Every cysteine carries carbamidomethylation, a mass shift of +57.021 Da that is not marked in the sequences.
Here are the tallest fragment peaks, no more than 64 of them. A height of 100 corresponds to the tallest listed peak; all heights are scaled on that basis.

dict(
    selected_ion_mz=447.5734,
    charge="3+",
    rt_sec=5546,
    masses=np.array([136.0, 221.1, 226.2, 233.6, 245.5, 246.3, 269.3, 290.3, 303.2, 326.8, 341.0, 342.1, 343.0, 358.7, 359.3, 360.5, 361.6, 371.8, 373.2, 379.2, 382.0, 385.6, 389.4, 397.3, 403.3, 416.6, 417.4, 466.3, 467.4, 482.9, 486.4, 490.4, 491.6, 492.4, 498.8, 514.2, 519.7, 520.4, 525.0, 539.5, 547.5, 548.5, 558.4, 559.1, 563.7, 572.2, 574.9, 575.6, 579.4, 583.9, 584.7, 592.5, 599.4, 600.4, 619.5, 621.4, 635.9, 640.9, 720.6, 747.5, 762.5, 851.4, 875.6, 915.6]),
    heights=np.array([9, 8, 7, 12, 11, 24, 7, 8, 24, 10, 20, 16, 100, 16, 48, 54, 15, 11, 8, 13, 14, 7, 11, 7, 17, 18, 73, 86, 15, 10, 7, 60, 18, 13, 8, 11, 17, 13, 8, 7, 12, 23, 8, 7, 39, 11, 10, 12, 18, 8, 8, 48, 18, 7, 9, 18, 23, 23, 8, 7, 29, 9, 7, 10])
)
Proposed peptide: HQLLETEMLAR, 0.99
PTMs: none; Elemental formula: C57H97N17O18S; Calculated mass: 1339.6918 Da; Precursor mass error: +4.9 ppm; Explained intensity: 31%; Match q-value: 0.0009; Protein match: Spectrin alpha chain, erythrocytic 1 (SPTA1, F1MMQ8); Protein positions: 1648-1658; Precursor neutral mass: 1339.698 Da; Stretches of unproven order: H1-L3, L4-E5
Annotation: y2 at 246.3; y3 at 359.3; y6 2+ at 360.5; b3 at 379.2; b7-H2O 2+ at 417.4; b8-H2O 2+ at 482.9; y4 at 490.4; b9-H2O 2+ at 539.5; b9 2+ at 548.5; b10-H2O 2+ at 574.9; b10 2+ at 583.9; y5 at 619.5; b5 at 621.4; y6 at 720.6; b7 at 851.4

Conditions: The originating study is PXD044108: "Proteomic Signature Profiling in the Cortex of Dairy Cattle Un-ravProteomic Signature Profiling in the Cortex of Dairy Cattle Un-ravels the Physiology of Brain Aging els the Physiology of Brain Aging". organism=Bos taurus. Conditions of this sample: material: brain cortex; health: healthy; treatment: aged (16-24 years). Cleaved with trypsin. Mass spectrometer: LTQ Orbitrap. Fragmentation method: CID. Fragment tolerance: 0.5 m/z.